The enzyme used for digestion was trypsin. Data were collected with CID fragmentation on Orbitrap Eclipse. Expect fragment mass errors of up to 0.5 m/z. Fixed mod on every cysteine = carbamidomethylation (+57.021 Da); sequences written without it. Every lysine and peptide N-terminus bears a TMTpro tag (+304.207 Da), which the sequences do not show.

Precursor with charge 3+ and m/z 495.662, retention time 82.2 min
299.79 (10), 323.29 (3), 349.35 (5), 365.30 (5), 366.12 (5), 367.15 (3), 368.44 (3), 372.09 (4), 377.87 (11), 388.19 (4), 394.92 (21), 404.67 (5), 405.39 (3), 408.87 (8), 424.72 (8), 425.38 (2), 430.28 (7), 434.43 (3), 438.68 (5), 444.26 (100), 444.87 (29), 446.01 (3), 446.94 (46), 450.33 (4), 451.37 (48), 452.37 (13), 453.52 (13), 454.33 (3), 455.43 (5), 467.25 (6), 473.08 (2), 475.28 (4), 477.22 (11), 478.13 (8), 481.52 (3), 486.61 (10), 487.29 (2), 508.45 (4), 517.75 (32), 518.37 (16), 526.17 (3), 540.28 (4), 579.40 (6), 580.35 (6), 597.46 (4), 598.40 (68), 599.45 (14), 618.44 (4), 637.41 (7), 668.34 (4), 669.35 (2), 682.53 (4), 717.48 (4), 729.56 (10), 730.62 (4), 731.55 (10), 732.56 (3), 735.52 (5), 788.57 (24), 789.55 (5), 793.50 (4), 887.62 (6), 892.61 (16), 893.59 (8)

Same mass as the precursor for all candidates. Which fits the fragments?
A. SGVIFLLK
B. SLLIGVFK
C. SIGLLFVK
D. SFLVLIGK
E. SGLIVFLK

Choose B, SLLIGVFK.

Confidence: 99%
Peak annotations:
299.79 y_2^2
377.87 y_4^2
394.92 b_5^2
444.26 b_6^2
451.37 y_1
452.37 y_1 isotope
517.75 b_7^2
598.40 y_2
599.45 y_2 isotope
618.44 b_3
731.55 b_4
732.56 b_4 isotope
788.57 b_5
789.55 b_5 isotope
887.62 b_6